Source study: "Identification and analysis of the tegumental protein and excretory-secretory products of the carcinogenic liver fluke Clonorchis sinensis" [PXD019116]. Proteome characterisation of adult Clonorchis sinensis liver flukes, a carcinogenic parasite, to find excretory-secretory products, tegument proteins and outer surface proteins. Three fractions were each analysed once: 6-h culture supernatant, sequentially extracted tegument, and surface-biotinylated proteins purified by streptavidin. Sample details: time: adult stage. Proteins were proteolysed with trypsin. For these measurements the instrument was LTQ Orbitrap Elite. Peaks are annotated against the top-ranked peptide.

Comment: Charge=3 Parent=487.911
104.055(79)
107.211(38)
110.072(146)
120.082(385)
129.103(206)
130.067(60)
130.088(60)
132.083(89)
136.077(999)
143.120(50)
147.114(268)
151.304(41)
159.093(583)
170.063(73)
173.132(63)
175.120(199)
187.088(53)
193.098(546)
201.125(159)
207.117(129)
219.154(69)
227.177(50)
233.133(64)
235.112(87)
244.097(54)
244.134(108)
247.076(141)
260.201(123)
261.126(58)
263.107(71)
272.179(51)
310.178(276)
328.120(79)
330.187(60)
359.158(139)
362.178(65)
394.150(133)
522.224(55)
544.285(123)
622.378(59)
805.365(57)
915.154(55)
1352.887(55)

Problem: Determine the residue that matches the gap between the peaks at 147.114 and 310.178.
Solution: The separation is 163.064, consistent with tyrosine (Y) at residue mass 163.063.

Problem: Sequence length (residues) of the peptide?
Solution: Length: 11 residues.

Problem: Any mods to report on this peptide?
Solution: No, none to report.

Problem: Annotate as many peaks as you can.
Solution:
120.082	immonium F
129.103	y1-H2O
130.088	y1-NH3
136.077	immonium Y
147.114	y1
159.093	immonium W
173.132	internal IS-CO
201.125	internal IS
207.117	internal SF-CO
233.133	internal PY-CO
235.112	internal SF
244.134	b2
261.126	internal PY
310.178	y2
328.120	internal DDP
359.158	b3
544.285	y4
805.365	b6

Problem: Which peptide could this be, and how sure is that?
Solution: KDDPYWISFYK (99%)

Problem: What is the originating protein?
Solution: ADP/ATP translocase (CSKR_114088, A0A419PXQ8, Clonorchis sinensis), residues 109 to 119.

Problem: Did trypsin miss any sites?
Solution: 1 left uncut: after K1.